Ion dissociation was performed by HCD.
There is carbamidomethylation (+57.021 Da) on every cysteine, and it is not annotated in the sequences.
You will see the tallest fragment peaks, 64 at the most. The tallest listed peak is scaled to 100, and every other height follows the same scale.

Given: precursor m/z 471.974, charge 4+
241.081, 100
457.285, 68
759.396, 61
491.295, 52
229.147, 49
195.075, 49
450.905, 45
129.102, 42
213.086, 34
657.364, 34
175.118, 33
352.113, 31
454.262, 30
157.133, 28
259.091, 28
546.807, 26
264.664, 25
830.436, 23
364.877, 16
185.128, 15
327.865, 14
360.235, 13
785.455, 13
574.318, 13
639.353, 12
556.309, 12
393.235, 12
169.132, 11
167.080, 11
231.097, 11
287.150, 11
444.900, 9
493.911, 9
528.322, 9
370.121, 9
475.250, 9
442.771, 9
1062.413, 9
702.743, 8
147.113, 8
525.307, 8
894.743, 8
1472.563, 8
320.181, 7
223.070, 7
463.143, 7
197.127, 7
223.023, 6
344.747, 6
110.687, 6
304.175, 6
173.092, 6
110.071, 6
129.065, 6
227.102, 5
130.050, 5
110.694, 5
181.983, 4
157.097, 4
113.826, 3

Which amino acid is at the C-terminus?
Arginine (R).

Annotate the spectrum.
  241.081 b2-H2O
  457.285 y4
  491.295 y9^2
  229.147 y4^2
  657.364 y6
  175.118 y1
  454.262 int EPVK
  259.091 b2
  546.807 y10-H2O^2
  264.664 y5^2
  327.865 y9^3
  360.235 y3
  785.455 y7
  639.353 y6-H2O
  393.235 y7^2
  169.132 int PV-CO
  231.097 a2
  528.322 y5
  370.121 b3-H2O
  442.771 y8^2
  320.181 y6-H2O^2
  197.127 int PV
  227.102 int EP

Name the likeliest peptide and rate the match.
EEEEEEEPVKEAPGKR
ID confidence: 99%

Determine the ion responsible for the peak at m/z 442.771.
The signal at m/z 442.771 is annotated y8^2: the last 8 residues (VKEAPGKR), charge 2+.

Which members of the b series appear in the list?
b2.

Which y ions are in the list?
y1, y3, y4, y5, y6, y7, y8 and y9.